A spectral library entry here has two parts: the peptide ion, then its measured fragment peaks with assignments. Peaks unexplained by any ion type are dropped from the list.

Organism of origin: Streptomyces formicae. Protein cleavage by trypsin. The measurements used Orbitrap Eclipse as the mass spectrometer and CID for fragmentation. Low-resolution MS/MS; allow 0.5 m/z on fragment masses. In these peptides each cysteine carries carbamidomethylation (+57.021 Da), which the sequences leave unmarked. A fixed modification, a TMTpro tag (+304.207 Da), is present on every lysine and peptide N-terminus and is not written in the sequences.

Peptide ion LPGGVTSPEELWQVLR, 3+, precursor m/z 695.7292
[
288.2[0.229] "y2"
387.3[0.290] "y3"
418.3[0.514] "b1"
515.3[0.404] "y4 or b2"
585.3[0.729] "y9++"
628.8[0.394] "y10++"
629.4[0.332] "b4"
636.3[0.291] "b10++"
679.4[0.316] "y11++"
684.1[0.429] "b11-H2O++"
701.4[0.337] "y5"
728.5[0.521] "b5"
785.9[0.249] "y14++ or b12++"
829.5[0.306] "b6"
899.5[1.000] "b14++"
916.5[0.690] "b7"
917.5[0.283] "b7 isotope"
956.0[0.543] "b15++"
1169.7[0.651] "y9"
1170.6[0.306] "y9 isotope"
]
Confidence in the match: 0.99

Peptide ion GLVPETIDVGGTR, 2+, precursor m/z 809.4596
[
362.2[0.090] "b1"
390.2[0.025] "y4"
447.4[0.064] "a2"
475.4[0.333] "b2"
489.3[0.636] "y5"
490.3[0.035] "y5 isotope"
546.4[0.092] "a3"
574.4[0.693] "b3"
575.4[0.043] "b3 isotope"
604.3[0.033] "y6"
818.5[0.095] "y8"
901.6[0.025] "b6"
1014.6[0.043] "b7"
1044.5[1.000] "y10"
1045.5[0.164] "y10 isotope"
1129.7[0.610] "b8"
1130.7[0.078] "b8 isotope"
1143.6[0.200] "y11"
1144.7[0.031] "y11 isotope"
1228.7[0.053] "b9"
1256.7[0.077] "y12"
1443.8[0.033] "b12"
]
Confidence in the match: 0.99

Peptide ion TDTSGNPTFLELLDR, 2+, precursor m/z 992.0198
[
521.3[0.355] "b2"
880.4[0.398] "b6"
1103.6[0.760] "y9"
1274.7[0.241] "y11"
1361.8[0.196] "y12"
1462.7[1.000] "y13"
1463.7[0.191] "y13 isotope"
1467.8[0.329] "b11"
1577.8[0.336] "y14"
1808.9[0.537] "b14"
]
Confidence in the match: 0.99

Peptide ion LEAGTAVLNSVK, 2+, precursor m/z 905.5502
[
418.3[0.385] "b1"
451.3[0.942] "y1"
547.4[0.509] "b2"
550.5[0.220] "y2"
618.4[0.465] "b3"
637.4[0.548] "y3"
751.5[0.638] "y4"
758.4[0.479] "b5-H2O"
776.5[0.222] "b5"
829.5[0.228] "b6-H2O"
847.5[0.573] "b6"
864.6[0.933] "y5"
896.6[0.481] "parent-H2O++"
946.5[1.000] "b7"
963.6[0.476] "y6"
1034.7[0.298] "y7"
1059.6[0.800] "b8"
1173.7[0.375] "b9"
1192.7[0.558] "y9"
1260.7[0.332] "b10"
1263.8[0.641] "y10"
1341.8[0.572] "b11-H2O"
1359.7[0.531] "b11"
1392.8[0.633] "y11"
]
Confidence in the match: 0.99